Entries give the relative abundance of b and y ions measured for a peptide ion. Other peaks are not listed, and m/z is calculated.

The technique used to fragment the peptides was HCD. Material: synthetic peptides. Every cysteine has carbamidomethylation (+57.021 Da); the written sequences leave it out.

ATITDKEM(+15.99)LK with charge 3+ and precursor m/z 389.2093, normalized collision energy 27
147.113 = 15 y1; 173.092 = 23 b2; 260.197 = 2 y2; 332.689 = 8 y5++; 390.202 = 13 y6++; 407.232 = 5 y3; 440.726 = 100 y7++; 497.268 = 80 y8++; 536.275 = 12 y4; 547.792 = 38 y9++;
664.370 = 16 y5; 779.397 = 26 y6; 880.444 = 42 y7

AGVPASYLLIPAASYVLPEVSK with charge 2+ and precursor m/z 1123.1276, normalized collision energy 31
147.113 = 1 y1; 228.134 = 2 b3; 234.145 = 3 y2; 325.187 = 2 b4; 333.213 = 4 y3; 396.224 = 4 b5; 483.256 = 3 b6; 559.309 = 43 y5; 672.393 = 16 y6; 759.404 = 14 b8;
771.461 = 4 y7; 872.488 = 17 b9; 934.524 = 3 y8; 985.572 = 8 b10; 1021.556 = 6 y9; 1092.594 = 4 y10; 1163.631 = 2 y11; 1260.683 = 100 y12; 1373.767 = 17 y13; 1486.852 = 11 y14;
1599.936 = 4 y15

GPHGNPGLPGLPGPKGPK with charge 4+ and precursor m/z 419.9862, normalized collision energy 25
147.113 = 2 y1; 155.081 = 17 b2; 244.166 = 1 y2; 280.632 = 1 b6++; 292.140 = 1 b3; 301.187 = 2 y3; 309.143 = 25 b7++; 316.527 = 57 y10+++; 340.708 = 9 y7++; 365.685 = 19 b8++;
397.250 = 4 y8++; 405.580 = 2 y13+++; 425.761 = 6 y9++; 463.205 = 5 b5; 474.287 = 100 y10++; 526.335 = 1 y5; 530.829 = 3 y11++; 576.301 = 1 b13++; 583.356 = 3 y6; 617.279 = 37 b7;
680.409 = 39 y7; 730.363 = 12 b8; 793.493 = 1 y8; 850.515 = 4 y9

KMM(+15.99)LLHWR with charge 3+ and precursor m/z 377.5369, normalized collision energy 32
175.119 = 91 y1; 249.632 = 47 y3++; 306.174 = 7 y4++; 361.198 = 78 y2; 362.716 = 7 y5++; 407.178 = 4 b3; 436.234 = 11 y6++; 498.257 = 100 y3; 501.754 = 6 y7++; 520.262 = 6 b4;
611.341 = 54 y4; 633.346 = 4 b5; 724.425 = 33 y5

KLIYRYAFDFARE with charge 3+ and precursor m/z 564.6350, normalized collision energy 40
148.060 = 14 y1; 242.186 = 5 b2; 304.162 = 4 y2; 355.270 = 3 b3; 375.199 = 8 y3; 522.267 = 75 y4; 585.819 = 3 b9++; 587.786 = 7 y9++; 637.294 = 18 y5; 669.317 = 31 y10++;
725.859 = 100 y11++; 782.401 = 90 y12++; 784.362 = 15 y6; 855.400 = 14 y7; 1018.463 = 18 y8

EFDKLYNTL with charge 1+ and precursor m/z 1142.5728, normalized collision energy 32
277.118 = 7 b2; 392.145 = 10 b3; 520.240 = 32 b4; 633.324 = 100 b5; 751.435 = 10 y6; 796.388 = 50 b6; 866.462 = 8 y7; 910.430 = 15 b7; 1011.478 = 8 b8

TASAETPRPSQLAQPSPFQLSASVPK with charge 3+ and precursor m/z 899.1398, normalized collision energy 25
147.113 = 3 y1; 173.092 = 43 b2; 244.166 = 60 y2; 260.124 = 18 b3; 331.161 = 10 b4; 343.234 = 6 y3; 415.243 = 1 y8++; 430.266 = 6 y4; 460.204 = 17 b5; 501.303 = 4 y5;
537.303 = 48 y10++; 561.251 = 12 b6; 563.778 = 14 b11++; 580.819 = 5 y11++; 588.335 = 14 y6; 620.320 = 34 b12++; 629.346 = 100 y12++; 655.839 = 32 b13++; 693.375 = 8 y13++; 701.419 = 9 y7;
719.868 = 33 b14++; 768.394 = 3 b15++; 811.910 = 4 b16++; 814.405 = 9 b8; 829.478 = 7 y8; 941.507 = 1 y18++; 976.546 = 3 y9; 998.490 = 5 b10; 1054.542 = 1 b20++; 1068.084 = 8 y20++;
1073.599 = 32 y10; 1118.608 = 5 y21++; 1126.549 = 7 b11; 1160.631 = 8 y11; 1218.648 = 3 y23++; 1239.633 = 10 b12; 1257.684 = 92 y12; 1262.164 = 4 y24++; 1310.670 = 25 b13; 1385.742 = 5 y13;
1438.729 = 35 b14; 1456.779 = 2 y14; 1622.813 = 2 b16

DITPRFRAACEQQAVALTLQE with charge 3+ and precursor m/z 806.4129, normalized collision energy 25
148.060 = 46 y1; 229.118 = 26 b2; 276.119 = 52 y2; 389.203 = 13 y3; 730.388 = 12 b6; 822.899 = 22 b14++; 872.433 = 67 b15++; 907.952 = 88 b16++; 964.494 = 68 b17++; 1015.018 = 67 b18++;
1071.560 = 100 b19++; 1135.589 = 17 b20++

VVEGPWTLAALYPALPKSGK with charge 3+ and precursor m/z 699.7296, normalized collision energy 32
147.113 = 1 y1; 199.144 = 39 b2; 204.134 = 1 y2; 258.661 = 1 y5++; 291.166 = 7 y3; 315.203 = 1 y6++; 328.187 = 4 b3; 350.721 = 1 y7++; 399.248 = 35 y8++; 419.261 = 1 y4;
480.779 = 8 y9++; 482.261 = 1 b5; 516.314 = 68 y5; 572.840 = 1 y11++; 629.398 = 13 y6; 664.900 = 2 y13++; 668.340 = 1 b6; 700.435 = 13 y7; 715.424 = 2 y14++; 769.388 = 3 b7;
797.488 = 100 y8; 856.990 = 4 y16++; 882.472 = 3 b8; 885.501 = 5 y17++; 950.022 = 8 y18++; 953.509 = 5 b9; 960.551 = 30 y9; 999.557 = 1 y19++; 1024.546 = 10 b10; 1073.635 = 14 y10;
1137.630 = 3 b11; 1144.672 = 14 y11; 1215.710 = 17 y12; 1300.694 = 1 b12; 1328.794 = 6 y13; 1429.841 = 4 y14

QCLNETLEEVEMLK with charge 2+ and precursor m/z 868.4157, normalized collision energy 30
147.113 = 19 y1; 260.197 = 7 y2; 289.096 = 22 b2; 520.280 = 8 y4; 859.398 = 100 b7; 877.434 = 24 y7; 990.518 = 25 y8; 1091.565 = 31 y9; 1220.608 = 11 y10; 1334.651 = 21 y11;
1447.735 = 8 y12

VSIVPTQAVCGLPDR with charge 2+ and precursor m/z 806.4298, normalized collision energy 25
175.119 = 1 y1; 187.108 = 2 b2; 300.192 = 28 b3; 387.199 = 10 y3; 399.260 = 15 b4; 496.313 = 1 b5; 500.283 = 1 y4; 508.253 = 1 y9++; 557.304 = 3 y5; 558.777 = 1 y10++;
597.361 = 1 b6; 607.303 = 50 y11++; 656.838 = 13 y12++; 717.335 = 5 y6; 756.896 = 1 y14++; 796.456 = 1 b8; 816.403 = 4 y7; 887.440 = 6 y8; 895.525 = 1 b9; 1015.499 = 3 y9;
1112.577 = 1 b11; 1116.547 = 3 y10; 1213.599 = 100 y11; 1225.661 = 2 b12; 1312.668 = 5 y12

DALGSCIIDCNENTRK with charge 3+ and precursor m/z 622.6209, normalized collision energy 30
147.113 = 10 y1; 187.071 = 42 b2; 300.155 = 11 b3; 303.214 = 2 y2; 357.177 = 3 b4; 461.214 = 6 y7++; 518.305 = 5 y4; 518.727 = 8 y8++; 575.269 = 20 y9++; 631.812 = 19 y10++;
647.347 = 5 y5; 711.827 = 20 y11++; 755.343 = 24 y12++; 761.390 = 7 y6; 783.854 = 100 y13++; 840.396 = 28 y14++; 921.421 = 14 y7; 1036.448 = 24 y8; 1149.532 = 16 y9; 1262.616 = 4 y10

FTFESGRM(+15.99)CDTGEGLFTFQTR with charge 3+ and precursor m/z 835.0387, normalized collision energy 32
175.119 = 24 y1; 249.123 = 44 b2; 551.294 = 35 y4; 652.341 = 58 y5; 799.410 = 100 y6; 825.389 = 9 b7; 912.494 = 14 y7; 946.425 = 10 y16++; 969.515 = 45 y8; 989.941 = 25 y17++;
1054.462 = 22 y18++; 1098.558 = 15 y9; 1127.996 = 26 y19++; 1155.579 = 21 y10; 1178.520 = 9 y20++; 1247.482 = 9 b10; 1256.627 = 19 y11